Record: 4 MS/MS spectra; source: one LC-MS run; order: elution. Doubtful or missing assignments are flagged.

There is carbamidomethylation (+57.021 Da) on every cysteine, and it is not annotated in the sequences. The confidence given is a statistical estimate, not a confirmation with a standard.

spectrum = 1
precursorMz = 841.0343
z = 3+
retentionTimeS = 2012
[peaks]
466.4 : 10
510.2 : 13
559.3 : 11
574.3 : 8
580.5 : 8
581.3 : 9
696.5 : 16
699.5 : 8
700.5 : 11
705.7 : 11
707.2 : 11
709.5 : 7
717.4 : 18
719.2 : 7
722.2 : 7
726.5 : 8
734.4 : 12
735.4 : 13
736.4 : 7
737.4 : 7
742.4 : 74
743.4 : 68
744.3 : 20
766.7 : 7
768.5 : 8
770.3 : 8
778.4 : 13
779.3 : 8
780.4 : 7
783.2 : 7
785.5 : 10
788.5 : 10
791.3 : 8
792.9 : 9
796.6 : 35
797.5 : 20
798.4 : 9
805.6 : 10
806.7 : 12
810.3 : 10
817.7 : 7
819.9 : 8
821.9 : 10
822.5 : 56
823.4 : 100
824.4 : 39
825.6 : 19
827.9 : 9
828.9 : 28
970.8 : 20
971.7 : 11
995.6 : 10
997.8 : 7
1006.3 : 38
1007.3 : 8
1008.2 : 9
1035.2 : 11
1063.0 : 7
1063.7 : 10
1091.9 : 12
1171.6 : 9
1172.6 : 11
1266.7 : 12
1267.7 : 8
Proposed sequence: IGPQHAATNATHAGNQGGQQAGGGCC selected as M+1
Estimated confidence: tentative
Other candidates: IGPQHAATN(+0.98)ATHAGNQGGQQAGGGCC [doubtful]; IGPQHAATNATHAGN(+0.98)QGGQQAGGGCC [doubtful]
Precursor neutral mass: 2520.081 Da (M+1 peak)
Assigned peaks, assuming the first:
1006.3 → b21 2+
970.8 → b20 2+
510.2 → y5
1091.9 → b24 2+
785.5 → b16 2+
581.3 → y6
1171.6 → b25 2+ or a12

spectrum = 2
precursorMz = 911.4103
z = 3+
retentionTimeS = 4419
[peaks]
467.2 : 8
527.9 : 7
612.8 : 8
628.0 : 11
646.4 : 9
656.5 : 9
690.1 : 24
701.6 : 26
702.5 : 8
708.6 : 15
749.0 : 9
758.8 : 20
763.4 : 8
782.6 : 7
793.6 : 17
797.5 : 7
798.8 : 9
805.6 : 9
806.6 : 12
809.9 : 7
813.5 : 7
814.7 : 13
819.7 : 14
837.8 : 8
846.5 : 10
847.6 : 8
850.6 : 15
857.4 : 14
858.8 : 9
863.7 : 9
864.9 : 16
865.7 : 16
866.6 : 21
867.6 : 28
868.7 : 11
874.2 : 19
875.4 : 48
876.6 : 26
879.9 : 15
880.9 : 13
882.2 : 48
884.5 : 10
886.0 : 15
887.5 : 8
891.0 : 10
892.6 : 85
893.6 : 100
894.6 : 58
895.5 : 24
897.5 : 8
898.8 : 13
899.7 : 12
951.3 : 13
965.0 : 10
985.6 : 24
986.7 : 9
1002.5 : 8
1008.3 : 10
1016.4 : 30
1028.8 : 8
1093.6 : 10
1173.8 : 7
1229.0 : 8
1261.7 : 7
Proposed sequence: AEEGGETEAQKEGSEDVGNLPEAQEK selected as M+1
Estimated confidence: doubtful
Other candidates: AEEGGETEAQKEGSEDVGN(+0.98)LPEAQEK [doubtful]
Deamidation and a 13C precursor both add about 1 Da.
Precursor neutral mass: 2731.209 Da (M+1 peak)
Assigned peaks, assuming the first:
893.6 → b18-H2O 2+
1016.4 → b20 2+
701.6 → y6
985.6 → y9
874.2 → b17 2+ or b9
708.6 → y13 2+
814.7 → y7
965.0 → y18 2+
986.7 → y9 iso1
1002.5 → b10
1229.0 → b24 2+
797.5 → y7-NH3
782.6 → y22 3+

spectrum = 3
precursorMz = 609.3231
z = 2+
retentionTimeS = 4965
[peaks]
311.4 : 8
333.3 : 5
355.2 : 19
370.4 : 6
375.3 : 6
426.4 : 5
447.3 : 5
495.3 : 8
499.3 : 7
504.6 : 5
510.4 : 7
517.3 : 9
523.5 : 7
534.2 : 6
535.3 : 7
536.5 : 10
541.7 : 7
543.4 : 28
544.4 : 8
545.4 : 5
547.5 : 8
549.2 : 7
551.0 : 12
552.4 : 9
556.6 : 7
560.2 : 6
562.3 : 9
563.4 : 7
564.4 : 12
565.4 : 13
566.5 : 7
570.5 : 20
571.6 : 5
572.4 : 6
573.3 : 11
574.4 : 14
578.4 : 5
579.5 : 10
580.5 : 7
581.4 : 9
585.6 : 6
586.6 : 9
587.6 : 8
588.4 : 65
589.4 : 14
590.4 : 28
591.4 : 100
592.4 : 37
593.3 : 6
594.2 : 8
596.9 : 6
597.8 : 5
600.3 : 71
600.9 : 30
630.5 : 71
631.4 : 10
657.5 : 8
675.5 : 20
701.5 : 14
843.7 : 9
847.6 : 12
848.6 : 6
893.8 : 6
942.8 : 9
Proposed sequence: GISTSAASPAVGTV
Estimated confidence: leaning
Precursor neutral mass: 1216.632 Da
Assigned peaks:
630.5 → y7
600.3 → p-H2O 2+
588.4 → b7
543.4 → y6
570.5 → b7-H2O
675.5 → b8
589.4 → b7 iso1
701.5 → y8
631.4 → y7 iso1
517.3 → b6
544.4 → y6 iso1
657.5 → b8-H2O
499.3 → b6-H2O
375.3 → y4
571.6 → b7-H2O iso1

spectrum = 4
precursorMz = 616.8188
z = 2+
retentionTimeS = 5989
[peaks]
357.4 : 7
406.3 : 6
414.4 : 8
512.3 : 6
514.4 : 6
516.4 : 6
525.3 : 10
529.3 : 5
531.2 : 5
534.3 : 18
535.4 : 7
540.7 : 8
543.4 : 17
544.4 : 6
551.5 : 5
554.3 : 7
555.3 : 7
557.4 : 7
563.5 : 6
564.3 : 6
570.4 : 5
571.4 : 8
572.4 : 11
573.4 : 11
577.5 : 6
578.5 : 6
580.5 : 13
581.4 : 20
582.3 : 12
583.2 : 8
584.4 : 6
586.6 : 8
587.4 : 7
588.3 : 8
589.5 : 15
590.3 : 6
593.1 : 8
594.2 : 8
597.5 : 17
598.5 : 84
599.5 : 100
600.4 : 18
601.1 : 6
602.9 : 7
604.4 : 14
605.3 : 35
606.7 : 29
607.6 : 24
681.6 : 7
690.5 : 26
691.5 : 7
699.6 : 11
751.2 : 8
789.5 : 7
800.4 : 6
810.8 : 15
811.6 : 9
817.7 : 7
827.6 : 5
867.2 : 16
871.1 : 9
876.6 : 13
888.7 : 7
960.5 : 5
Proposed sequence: LTAASVGVQGSGW
Estimated confidence: confident
Backbone bonds with an ion: 5 of 12; Precursor neutral mass: 1231.623 Da; Peptide ends: one end was not made by the enzyme
Assigned peaks:
690.5 → y7
534.3 → y5
543.4 → b6
876.6 → y9
699.6 → b8
525.3 → b6-H2O
357.4 → b4
535.4 → y5 iso1
691.5 → y7 iso1
681.6 → b8-H2O
789.5 → y8
406.3 → y4
544.4 → b6 iso1
827.6 → b9

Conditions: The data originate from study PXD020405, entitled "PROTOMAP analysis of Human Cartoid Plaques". Organism(s): Homo sapiens. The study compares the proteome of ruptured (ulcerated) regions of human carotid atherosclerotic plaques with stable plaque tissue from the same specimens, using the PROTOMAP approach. Recorded for this sample: material: carotid atherosclerotic plaque tissue; clinical group: carotid atherosclerosis; method: SDS-PAGE in-gel tryptic digest, label-free LC-MS/MS; fraction: gel band 20. Enzyme used for proteolysis: trypsin. Fragmentation: CID. Fragment tolerance: 0.5 m/z.